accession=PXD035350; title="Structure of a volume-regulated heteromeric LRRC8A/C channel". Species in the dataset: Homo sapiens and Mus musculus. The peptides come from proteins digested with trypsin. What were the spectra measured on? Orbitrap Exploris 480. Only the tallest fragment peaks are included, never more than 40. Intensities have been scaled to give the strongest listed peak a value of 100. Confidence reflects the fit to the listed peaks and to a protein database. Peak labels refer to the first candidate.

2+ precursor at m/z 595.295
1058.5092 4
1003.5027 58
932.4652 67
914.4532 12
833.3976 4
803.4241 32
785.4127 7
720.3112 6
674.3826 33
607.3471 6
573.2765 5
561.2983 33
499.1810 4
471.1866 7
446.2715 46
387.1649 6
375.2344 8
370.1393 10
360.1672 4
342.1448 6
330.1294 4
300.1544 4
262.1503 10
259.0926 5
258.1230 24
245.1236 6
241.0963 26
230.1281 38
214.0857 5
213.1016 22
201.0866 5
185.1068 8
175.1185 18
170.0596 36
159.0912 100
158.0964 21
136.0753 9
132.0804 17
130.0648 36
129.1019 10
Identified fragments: 175.12 is y1+ | 262.15 is y2+ | 375.23 is y3+ | 446.27 is y4+ | 561.30 is y5+ | 674.38 is y6+ | 803.42 is y7+ | 932.47 is y8+ | 1003.50 is y9+ | 258.12 is b2+ | 387.16 is b3+ | 245.12 is y2-NH3+ | 785.41 is y7-H2O+ | 914.45 is y8-H2O+ | 230.13 is a2+ | 201.09 is internal AE | 259.09 is internal EE | 300.15 is internal LDA | 330.13 is internal AEE | 159.09 is imm W
Possible identities:
1. WAEELDALSR	99%
Elemental formula: C52H80N14O18 | Calculated mass: 1188.5775 Da | Share of listed intensity explained: 68% | Cleavages seen: 9 of 9 | Protein match: Protein arginine N-methyltransferase 9 (PRMT9, Q6P2P2) | Precursor neutral mass: 1188.575 Da | Order not shown by the fragments: none